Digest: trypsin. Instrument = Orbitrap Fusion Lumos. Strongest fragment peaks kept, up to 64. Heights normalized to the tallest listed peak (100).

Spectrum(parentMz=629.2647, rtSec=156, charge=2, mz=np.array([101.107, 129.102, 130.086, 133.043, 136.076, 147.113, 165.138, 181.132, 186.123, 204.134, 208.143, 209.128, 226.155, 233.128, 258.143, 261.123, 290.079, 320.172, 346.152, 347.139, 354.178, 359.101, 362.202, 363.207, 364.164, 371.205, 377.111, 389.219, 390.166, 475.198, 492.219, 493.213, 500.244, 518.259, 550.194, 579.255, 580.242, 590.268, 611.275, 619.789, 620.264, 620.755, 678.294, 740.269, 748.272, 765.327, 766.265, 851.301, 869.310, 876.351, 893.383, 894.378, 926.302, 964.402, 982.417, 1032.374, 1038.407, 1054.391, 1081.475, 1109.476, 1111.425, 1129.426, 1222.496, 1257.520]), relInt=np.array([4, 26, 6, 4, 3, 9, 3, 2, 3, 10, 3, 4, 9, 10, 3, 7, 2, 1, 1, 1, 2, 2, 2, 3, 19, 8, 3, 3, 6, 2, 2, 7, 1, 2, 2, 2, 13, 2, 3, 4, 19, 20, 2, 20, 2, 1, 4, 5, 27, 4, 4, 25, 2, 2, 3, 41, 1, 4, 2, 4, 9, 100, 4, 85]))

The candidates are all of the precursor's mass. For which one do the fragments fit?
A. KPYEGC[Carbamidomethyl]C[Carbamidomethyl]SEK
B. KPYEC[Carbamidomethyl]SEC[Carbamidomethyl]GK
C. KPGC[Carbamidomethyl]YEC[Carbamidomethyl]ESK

Answer: B
The number of matched b and y ions is 9 for A, 17 for B and 5 for C.

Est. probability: 0.99
Fragment assignments: {"a1": 101.107, "y1-H2O": 129.102, "y1-NH3": 130.086, "C(cam) immonium": 133.043, "Y immonium": 136.076, "y1": 147.113, "y2-H2O": 186.123, "y2": 204.134, "b2-H2O": 208.143, "b2-NH3": 209.128, "b2": 226.155, "internal PY-CO": 233.128, "internal PY": 261.123, "internal EC[Carbamidomethyl]": 290.079, "y3-H2O": 346.152, "y3-NH3": 347.139, "internal EC[Carbamidomethyl]S-H2O": 359.101, "y3": 364.164, "b3-H2O": 371.205, "internal EC[Carbamidomethyl]S": 377.111, "b3": 389.219, "internal PYE": 390.166, "y4-H2O": 475.198, "y4": 493.213, "b4-H2O": 500.244, "b4": 518.259, "internal PYEC[Carbamidomethyl]": 550.194, "y5": 580.242, "precursor-H2O^2": 620.264, "precursor-NH3^2": 620.755, "b5": 678.294, "y6": 740.269, "b6": 765.327, "internal PYEC[Carbamidomethyl]SE": 766.265, "y7-H2O": 851.301, "y7": 869.310, "b7-H2O": 876.351, "b7": 894.378, "y8": 1032.374, "b8": 1054.391, "b9": 1111.425, "y9": 1129.426, "precursor": 1257.520}